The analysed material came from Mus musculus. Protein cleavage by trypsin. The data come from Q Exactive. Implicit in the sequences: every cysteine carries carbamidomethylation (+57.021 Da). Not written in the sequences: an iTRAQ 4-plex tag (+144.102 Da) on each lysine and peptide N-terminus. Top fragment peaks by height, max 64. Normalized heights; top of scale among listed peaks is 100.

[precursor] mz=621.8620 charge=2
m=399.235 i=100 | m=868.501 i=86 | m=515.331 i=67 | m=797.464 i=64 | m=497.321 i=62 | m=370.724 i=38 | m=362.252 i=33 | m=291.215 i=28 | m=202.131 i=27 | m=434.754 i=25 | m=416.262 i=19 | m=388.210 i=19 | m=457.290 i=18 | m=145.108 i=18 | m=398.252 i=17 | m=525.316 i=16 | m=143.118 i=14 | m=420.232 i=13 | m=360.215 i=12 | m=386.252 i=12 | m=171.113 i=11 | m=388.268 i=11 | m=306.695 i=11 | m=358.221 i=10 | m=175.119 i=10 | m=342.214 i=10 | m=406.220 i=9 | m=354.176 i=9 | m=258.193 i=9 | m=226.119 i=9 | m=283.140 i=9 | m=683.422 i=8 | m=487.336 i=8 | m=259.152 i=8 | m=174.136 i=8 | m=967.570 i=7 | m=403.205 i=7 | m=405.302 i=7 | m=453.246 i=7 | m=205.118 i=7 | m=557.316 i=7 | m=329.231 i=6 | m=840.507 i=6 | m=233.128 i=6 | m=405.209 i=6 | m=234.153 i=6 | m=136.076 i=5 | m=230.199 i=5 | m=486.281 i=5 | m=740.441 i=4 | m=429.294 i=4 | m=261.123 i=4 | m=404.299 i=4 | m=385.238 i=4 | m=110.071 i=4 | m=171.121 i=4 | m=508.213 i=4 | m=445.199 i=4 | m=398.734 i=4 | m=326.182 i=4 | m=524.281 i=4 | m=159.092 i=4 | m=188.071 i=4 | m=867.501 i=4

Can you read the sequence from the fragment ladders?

Precursor m/z = 621.8620, charge = 2+, neutral mass = 1241.709 Da.

Take a proton (1.007) as the start and read the b series from the N-terminus:
b1 258.193: +257.186 = L/I with the terminal +144.10
b2 329.231: +71.038 = A
b3 416.262: +87.031 = S
b4 515.331: +99.069 = V
b6 683.422: +168.091 = tentatively A + P, order unknown
b7 740.441: +57.019 = G
b8 797.464: +57.023 = G
b9 868.501: +71.037 = A
b10 967.570: +99.069 = V
Gap from the last b ion to MH+ - H2O: 257.14 = tentatively A + W, or R + T, order unknown

So far the sequence reads LASV[168.091]GGAV[257.14], with masses in place of the unread parts. L is written for L/I.

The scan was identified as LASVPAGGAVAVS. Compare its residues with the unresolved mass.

PA weighs 168.090, for the gap of 168.091.
AVS weighs 257.138, for the gap of 257.14.
Total: 1241.710 Da calculated, 1241.709 Da from the precursor.

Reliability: 99%
Ion assignments: 145.108 whole tag | 205.118 y2 | 226.119 internal PAG | 230.199 a1 | 258.193 b1 | 283.140 internal PAGG | 329.231 b2 | 354.176 internal PAGGA | 388.268 a3 | 398.252 b3-H2O | 416.262 b3 | 453.246 internal PAGGAV | 487.336 a4 | 497.321 b4-H2O | 515.331 b4 | 683.422 b6 | 740.441 b7 | 797.464 b8 | 840.507 a9 | 868.501 b9 | 967.570 b10